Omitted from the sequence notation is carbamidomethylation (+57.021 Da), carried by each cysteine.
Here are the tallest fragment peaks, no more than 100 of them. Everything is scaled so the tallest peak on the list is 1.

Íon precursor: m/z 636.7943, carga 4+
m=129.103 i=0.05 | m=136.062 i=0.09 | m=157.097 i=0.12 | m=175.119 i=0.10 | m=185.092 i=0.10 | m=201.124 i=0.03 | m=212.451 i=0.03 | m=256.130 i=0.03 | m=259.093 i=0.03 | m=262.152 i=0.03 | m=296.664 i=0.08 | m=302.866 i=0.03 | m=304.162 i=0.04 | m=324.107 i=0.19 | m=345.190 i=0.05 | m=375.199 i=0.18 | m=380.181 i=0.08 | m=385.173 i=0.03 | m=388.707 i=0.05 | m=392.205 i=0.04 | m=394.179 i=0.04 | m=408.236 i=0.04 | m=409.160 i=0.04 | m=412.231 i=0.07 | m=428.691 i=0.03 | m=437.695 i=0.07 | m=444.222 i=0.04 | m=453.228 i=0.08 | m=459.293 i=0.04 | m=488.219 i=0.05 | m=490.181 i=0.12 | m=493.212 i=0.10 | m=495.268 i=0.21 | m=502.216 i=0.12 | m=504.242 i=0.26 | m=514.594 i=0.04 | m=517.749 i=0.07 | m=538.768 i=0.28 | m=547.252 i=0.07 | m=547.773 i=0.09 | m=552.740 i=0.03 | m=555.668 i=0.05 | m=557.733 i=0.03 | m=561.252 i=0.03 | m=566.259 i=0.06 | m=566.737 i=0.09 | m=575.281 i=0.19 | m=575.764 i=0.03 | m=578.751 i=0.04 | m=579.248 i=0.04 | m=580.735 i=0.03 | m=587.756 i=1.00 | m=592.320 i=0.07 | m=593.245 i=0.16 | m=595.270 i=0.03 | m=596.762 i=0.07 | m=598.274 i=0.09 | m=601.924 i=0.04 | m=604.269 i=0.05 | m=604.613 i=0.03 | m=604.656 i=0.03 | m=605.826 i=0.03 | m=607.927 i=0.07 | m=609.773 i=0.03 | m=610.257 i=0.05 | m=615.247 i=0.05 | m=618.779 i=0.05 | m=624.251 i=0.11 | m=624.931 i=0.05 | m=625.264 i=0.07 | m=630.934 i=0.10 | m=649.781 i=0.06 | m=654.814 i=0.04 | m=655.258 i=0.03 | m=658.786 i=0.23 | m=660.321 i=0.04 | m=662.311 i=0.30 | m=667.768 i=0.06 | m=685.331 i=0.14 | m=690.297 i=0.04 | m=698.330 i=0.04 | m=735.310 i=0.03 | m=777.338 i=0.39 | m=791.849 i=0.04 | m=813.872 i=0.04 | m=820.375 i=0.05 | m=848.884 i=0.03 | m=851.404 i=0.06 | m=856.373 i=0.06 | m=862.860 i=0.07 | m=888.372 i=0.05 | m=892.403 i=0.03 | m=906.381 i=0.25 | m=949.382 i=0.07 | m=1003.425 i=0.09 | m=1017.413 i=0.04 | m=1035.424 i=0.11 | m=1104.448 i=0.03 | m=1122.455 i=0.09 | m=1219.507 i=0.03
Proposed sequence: KMRS[+79.9663]PPGENPSPQGELPSPESSR
Confidence: 70%
Runners-up: KMRSPPGENPS[+79.9663]PQGELPSPESSR, 20%
From protein: Zinc finger protein 496 (ZNF496, Q96IT1)
Fragment matches under the best match: 175.119 is y1, 262.152 is y2, 575.281 is y5, 662.311 is y6, 380.181 is y7++, 777.338 is b6, 587.756 is b10++, 538.768 is b10-H3PO4++, 578.751 is b10-H2O++, 579.248 is b10-NH3++, 735.310 is b13-NH3++

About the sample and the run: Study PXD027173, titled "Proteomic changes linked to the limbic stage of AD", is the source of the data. The sample was taken from Homo sapiens. Conditions of this sample: material: brain tissue, entorhinal cortex; clinical group: Alzheimer's disease (Braak stage III-IV); extract: Fe(III)-IMAC phosphopeptide enrichment. Protease: trypsin. These are HCD spectra acquired on Q Exactive HF.